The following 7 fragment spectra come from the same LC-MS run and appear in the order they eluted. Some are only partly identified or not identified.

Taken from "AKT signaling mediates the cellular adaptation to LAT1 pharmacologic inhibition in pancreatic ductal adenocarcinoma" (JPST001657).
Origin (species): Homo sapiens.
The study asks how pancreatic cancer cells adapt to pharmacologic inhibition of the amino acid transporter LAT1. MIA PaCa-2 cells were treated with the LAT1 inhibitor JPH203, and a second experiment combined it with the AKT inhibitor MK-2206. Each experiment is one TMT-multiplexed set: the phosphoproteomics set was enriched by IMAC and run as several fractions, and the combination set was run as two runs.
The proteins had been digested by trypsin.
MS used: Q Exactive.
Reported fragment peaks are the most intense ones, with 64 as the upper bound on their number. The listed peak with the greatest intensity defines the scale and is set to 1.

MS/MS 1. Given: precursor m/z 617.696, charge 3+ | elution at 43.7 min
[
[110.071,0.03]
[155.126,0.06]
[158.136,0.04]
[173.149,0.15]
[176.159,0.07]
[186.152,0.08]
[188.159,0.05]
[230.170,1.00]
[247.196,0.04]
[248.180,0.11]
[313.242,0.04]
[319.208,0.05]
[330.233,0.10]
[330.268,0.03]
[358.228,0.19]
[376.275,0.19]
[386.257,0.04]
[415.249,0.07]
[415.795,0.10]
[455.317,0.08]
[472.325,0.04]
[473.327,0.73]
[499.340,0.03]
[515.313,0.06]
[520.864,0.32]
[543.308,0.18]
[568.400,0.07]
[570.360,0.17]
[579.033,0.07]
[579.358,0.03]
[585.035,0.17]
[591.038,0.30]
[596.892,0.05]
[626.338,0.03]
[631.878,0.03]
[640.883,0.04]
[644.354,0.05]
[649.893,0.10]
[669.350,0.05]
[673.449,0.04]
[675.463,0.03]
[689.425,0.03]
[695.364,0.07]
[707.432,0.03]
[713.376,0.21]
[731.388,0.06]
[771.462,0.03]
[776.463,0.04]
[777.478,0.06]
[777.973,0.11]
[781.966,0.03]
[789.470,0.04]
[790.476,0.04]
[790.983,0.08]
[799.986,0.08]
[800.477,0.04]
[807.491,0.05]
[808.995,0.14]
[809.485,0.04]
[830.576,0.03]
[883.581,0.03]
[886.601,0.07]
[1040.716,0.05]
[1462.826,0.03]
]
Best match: [+229.1629]-QGQTS[+79.9663]PIK[+229.1629]PK[+229.1629] (prob. 99%)
Elemental formula: C71[13C]12H143N17[15N]3O24P
Protein: Protein TANC2 (TANC2, Q9HCD6)
Residues: 1973-1982
Marked peaks: cleaved tag 230.170, a1 330.233, b1 358.228, y1 376.275, b2 415.249, y3 2+ 415.795, y2-H2O 455.317, y2 473.327, a3 515.313, y5 2+ 520.864, b3 543.308, int PIK[+229.1629] 568.400, prec-H3PO4 3+ 585.035, b4-H2O 626.338, b8-H3PO4 2+ 640.883, b4 644.354, b5-H3PO4 713.376, y3 830.576, y5 1040.716

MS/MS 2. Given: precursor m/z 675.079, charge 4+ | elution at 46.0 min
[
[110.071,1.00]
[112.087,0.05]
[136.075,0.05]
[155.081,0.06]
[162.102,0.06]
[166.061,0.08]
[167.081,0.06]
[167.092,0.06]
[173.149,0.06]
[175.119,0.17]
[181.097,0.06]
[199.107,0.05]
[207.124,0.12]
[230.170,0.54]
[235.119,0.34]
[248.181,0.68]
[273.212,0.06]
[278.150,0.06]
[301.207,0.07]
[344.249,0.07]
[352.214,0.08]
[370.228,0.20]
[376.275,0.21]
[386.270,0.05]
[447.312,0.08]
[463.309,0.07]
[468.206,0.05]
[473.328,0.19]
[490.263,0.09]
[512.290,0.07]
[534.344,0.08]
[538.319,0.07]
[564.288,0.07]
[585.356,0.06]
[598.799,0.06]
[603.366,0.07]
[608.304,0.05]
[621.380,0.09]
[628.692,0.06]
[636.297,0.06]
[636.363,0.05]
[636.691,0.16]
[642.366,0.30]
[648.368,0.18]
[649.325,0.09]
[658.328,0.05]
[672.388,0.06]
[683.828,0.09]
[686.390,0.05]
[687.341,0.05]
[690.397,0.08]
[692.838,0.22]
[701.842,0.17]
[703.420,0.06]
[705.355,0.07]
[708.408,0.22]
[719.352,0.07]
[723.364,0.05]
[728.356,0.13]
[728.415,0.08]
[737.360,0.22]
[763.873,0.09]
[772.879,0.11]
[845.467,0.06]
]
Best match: [+229.1629]-YRPGYSSSS[+79.9663]TSAAMPHSSSAK[+229.1629] (prob. 40%) or [+229.1629]-YRPGYSSSSTS[+79.9663]AAMPHSSSAK[+229.1629] (prob. 20%) or [+229.1629]-YRPGYS[+79.9663]SSSTSAAMPHSSSAK[+229.1629] (prob. 5%) or [+229.1629]-YRPGYSS[+79.9663]SSTSAAMPHSSSAK[+229.1629] (prob. 5%) or something else (prob. 30%)
The site of the modification is ambiguous.
Marked peaks (best match): H immonium 110.071, R-NH3 immonium 112.087, Y immonium 136.075, cleaved tag 230.170, y1 376.275, y2 447.312, y3 534.344, b8 2+ 564.288, b9-H3PO4 2+ 598.799, y4-H2O 603.366, y4 621.380, b10-H3PO4 2+ 649.325, y5-H2O 690.397, b11-H3PO4 2+ 692.838, y5 708.408, b12-H3PO4 2+ 728.356, b13-H3PO4 2+ 763.873, y6 845.467

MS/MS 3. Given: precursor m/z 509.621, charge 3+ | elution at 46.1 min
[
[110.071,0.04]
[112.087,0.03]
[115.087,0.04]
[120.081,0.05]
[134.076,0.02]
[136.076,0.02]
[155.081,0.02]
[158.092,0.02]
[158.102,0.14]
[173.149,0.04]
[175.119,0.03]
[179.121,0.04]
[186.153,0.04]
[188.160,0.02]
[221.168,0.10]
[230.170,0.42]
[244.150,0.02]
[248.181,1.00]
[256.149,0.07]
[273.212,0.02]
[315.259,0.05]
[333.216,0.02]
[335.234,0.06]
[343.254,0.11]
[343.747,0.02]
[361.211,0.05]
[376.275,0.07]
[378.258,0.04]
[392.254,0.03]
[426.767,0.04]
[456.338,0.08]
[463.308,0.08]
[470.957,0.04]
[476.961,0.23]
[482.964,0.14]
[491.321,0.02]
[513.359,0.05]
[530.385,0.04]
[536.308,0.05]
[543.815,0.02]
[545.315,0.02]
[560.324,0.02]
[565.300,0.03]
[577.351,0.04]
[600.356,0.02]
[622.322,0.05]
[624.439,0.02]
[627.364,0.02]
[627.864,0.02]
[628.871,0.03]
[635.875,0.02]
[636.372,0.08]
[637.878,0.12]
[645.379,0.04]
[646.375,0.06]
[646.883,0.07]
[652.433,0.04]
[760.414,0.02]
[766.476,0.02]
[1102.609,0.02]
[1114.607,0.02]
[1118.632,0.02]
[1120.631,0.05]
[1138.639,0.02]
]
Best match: [+229.1629]-LLGRNS[+79.9663]NSK[+229.1629] (prob. 99%)
Elemental formula: C56[13C]8H114N17[15N]2O21P
Protein: Cold shock domain-containing protein E1 (CSDE1, O75534)
Residues: 509-517
Marked peaks: R-NH3 immonium 112.087, cleaved tag 230.170, a1 315.259, b4 2+ 335.234, b1 343.254, y1 376.275, b5 2+ 392.254, b6-H3PO4 2+ 426.767, b2 456.338, y2 463.308, prec-H3PO4 3+ 476.961, b3 513.359, y8-H3PO4 2+ 543.815, y3-NH3 560.324, y3 577.351, y4-H3PO4 646.375, b4-NH3 652.433, y5-H3PO4 760.414, b5-NH3 766.476

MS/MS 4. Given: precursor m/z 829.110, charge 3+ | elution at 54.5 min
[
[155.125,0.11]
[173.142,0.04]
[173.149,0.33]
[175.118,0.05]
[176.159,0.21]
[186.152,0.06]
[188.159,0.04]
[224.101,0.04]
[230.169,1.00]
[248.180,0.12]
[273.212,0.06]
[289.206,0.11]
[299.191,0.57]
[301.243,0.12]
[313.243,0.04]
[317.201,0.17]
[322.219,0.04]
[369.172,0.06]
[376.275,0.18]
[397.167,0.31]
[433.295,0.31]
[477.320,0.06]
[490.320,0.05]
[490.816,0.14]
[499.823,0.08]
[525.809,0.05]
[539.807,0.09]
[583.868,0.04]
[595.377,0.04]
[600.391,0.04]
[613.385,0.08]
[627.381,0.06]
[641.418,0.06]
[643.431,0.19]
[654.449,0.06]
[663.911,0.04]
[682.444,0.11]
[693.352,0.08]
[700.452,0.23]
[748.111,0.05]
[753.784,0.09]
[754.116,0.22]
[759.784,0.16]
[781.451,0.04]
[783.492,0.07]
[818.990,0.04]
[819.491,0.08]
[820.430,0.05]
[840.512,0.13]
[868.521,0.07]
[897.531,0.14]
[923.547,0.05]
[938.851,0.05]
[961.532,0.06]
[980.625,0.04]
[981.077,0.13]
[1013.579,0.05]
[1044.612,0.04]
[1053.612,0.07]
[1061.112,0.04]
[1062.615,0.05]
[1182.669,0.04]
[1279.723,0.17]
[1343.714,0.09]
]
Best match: [+229.1629]-S[+79.9663]PQVK[+229.1629]PASTM[+15.9949]GM[+15.9949]GPLGK[+229.1629] (prob. 85%) or something else (prob. 15%)
Elemental formula: C96[13C]12H185N23[15N]3O33PS2
Protein: Treacle protein (TCOF1, Q13428)
Residues: 503-519
Marked peaks: cleaved tag 230.169, y4 2+ 322.219, a1 369.172, y1 376.275, b1 397.167, y2 433.295, b5-H3PO4 2+ 490.816, b5 2+ 539.807, int K[+229.1629]PAS 613.385, y4 643.431, int PQVK[+229.1629] 682.444, y5 700.452, y6-CH4SO 783.492, y7-CH4SO 840.512, b5-H3PO4 980.625, y12-CH4SO 1343.714

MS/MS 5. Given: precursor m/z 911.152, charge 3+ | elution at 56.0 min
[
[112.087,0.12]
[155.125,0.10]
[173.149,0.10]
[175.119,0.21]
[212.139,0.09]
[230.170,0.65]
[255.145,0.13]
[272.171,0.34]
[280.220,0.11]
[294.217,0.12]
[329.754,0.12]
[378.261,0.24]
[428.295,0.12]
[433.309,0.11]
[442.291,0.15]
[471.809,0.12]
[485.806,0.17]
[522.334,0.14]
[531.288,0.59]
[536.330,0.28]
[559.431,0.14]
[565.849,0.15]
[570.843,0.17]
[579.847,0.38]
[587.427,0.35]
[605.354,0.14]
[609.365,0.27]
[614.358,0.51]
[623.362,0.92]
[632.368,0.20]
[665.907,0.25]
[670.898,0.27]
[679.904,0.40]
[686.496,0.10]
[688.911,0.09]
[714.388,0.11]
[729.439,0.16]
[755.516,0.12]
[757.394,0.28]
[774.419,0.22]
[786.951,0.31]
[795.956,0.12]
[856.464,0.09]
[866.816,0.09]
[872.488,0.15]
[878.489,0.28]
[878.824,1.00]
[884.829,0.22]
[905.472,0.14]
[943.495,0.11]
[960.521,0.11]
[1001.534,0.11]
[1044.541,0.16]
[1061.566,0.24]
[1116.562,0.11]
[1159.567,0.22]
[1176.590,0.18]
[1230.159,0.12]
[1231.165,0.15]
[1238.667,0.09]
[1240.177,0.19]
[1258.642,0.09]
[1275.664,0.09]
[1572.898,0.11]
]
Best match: [+229.1629]-K[+229.1629]VS[+79.9663]QSTSSLVDTSVSATSRPR (prob. 95%)
Elemental formula: C105[13C]8H198N31[15N]2O42P
Protein: Patatin-like phospholipase domain-containing protein 6 (PNPLA6, Q8IY17)
Residues: 114-134
Marked peaks: R-NH3 immonium 112.087, y1 175.119, cleaved tag 230.170, y2-NH3 255.145, y2 272.171, b1 2+ 294.217, b3-H3PO4 2+ 378.261, b4-H3PO4 2+ 442.291, b5-H3PO4 2+ 485.806, y10 2+ 531.288, b6-H3PO4 2+ 536.330, a1 559.431, b7-H3PO4 2+ 579.847, b1 587.427, b8-H3PO4 2+ 623.362, b9-H3PO4 2+ 679.904, b2 686.496, b10-H3PO4 2+ 729.439, b3-H3PO4 755.516, y7-NH3 757.394, y7 774.419, b11-H3PO4 2+ 786.951, y8-NH3 856.464, prec-H3PO4 3+ 878.489, prec-NH3 3+ 905.472, y9-NH3 943.495, y9 960.521, y10-NH3 1044.541, y10 1061.566, y11-NH3 1159.567, y11 1176.590, y12-NH3 1258.642, y12 1275.664, b11-H3PO4 1572.898

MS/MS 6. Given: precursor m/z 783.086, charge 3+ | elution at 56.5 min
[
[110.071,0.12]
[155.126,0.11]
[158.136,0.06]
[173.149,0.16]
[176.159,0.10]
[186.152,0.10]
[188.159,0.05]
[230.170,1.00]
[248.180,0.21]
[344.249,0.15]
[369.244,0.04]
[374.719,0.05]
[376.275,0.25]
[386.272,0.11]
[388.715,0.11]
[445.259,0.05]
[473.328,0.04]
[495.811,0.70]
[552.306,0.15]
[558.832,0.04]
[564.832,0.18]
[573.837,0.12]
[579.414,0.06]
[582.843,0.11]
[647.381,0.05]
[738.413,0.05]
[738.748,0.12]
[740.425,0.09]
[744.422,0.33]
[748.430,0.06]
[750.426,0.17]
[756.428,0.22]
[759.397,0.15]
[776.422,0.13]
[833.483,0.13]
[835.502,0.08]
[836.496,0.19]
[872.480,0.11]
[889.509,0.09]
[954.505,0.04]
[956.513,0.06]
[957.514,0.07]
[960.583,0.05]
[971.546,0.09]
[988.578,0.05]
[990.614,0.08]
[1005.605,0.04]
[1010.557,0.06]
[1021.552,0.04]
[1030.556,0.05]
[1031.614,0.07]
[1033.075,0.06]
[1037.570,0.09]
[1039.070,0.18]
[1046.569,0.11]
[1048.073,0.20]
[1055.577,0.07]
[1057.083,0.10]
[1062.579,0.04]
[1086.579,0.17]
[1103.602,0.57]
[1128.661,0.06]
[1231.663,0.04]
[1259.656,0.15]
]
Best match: [+229.1629]-RNFELVDSS[+79.9663]PC[+57.0215]K[+229.1629]K[+229.1629] (prob. 95%)
Elemental formula: C91[13C]12H171N23[15N]3O31PS
Protein: Serine/threonine-protein kinase greatwall (MASTL, Q96GX5)
Residues: 445-457
Marked peaks: cleaved tag 230.170, y1 376.275, b1 386.272, b4 2+ 388.715, b5 2+ 445.259, y4 2+ 495.811, b7 2+ 552.306, y6-H3PO4 2+ 573.837, b3 647.381, a4 748.430, prec-H3PO4 3+ 750.426, b4-NH3 759.397, b4 776.422, b5-NH3 872.480, b5 889.509, a6 960.583, b6-NH3 971.546, b6 988.578, y4 990.614, b7-NH3 1086.579, b7 1103.602, b9-H3PO4 1259.656

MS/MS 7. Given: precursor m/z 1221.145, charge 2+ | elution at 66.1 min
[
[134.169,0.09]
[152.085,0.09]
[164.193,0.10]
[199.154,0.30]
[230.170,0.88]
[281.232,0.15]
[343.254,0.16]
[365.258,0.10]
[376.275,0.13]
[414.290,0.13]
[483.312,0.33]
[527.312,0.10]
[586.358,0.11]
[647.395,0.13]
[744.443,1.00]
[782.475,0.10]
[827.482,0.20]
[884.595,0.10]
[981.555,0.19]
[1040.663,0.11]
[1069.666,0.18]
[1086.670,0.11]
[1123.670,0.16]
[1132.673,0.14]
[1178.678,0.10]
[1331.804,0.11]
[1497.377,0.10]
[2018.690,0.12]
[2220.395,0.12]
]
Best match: [+229.1629]-LAS[+79.9663]PMK[+229.1629]PVPGT[+79.9663]PPSSK[+229.1629] (prob. 99%)
Elemental formula: C95[13C]12H182N21[15N]3O33P2S
Protein: Mediator of RNA polymerase II transcription subunit 1 (MED1, Q15648)
Residues: 1205-1220
Marked peaks: cleaved tag 230.170, b1 343.254, y1 376.275, b2 414.290, b3-H3PO4 483.312, int PMK[+229.1629] 586.358, y4 647.395, y5 744.443, int PMK[+229.1629]PV 782.475, y6-H3PO4 827.482, y8-H3PO4 981.555